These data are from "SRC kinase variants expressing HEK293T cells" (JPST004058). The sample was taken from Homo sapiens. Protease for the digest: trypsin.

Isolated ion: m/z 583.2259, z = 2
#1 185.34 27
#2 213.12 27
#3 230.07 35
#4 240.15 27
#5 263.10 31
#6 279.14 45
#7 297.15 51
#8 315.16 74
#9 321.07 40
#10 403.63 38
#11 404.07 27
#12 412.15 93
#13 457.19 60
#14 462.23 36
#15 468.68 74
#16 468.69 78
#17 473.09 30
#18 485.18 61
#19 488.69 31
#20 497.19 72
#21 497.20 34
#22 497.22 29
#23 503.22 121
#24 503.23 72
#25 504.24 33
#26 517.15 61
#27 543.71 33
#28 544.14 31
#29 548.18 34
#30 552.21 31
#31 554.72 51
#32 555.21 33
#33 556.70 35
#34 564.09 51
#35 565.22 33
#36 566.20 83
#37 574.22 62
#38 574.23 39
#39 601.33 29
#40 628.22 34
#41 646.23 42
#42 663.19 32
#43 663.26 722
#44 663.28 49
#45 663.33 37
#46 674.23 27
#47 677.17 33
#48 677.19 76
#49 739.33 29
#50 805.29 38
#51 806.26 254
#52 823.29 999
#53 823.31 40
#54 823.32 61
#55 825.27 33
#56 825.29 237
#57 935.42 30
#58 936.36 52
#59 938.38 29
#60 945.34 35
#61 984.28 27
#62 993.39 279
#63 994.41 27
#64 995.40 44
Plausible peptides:
1) GDGLC(cam)C(cam)Y(ph)LK: high, 99%
Modifications: carbamidomethylation on C5, carbamidomethylation on C6 and phosphorylation on Y7
Monoisotopic mass: 1164.4345 Da
Error: +2.4 ppm
Bonds covered: 6 of 8
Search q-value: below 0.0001
Order taken from the database: Y7-K9
Peak annotations: 823.29 = y5, 663.26 = y4, 993.39 = y7, 806.26 = y5-NH3, 412.15 = y5++, 468.69 = y6++, 677.19 = int LC(cam)C(cam)Y(ph), 503.23 = y3, 574.22 = parent-H2O++, 485.18 = b5-H2O, 936.36 = y6, 554.72 = y8++, 646.23 = y4-NH3, 321.07 = int C(cam)C(cam), 403.63 = y5-NH3++, 230.07 = b3, 497.20 = y7++, 488.69 = y7-NH3++, 404.07 = int C(cam)Y(ph)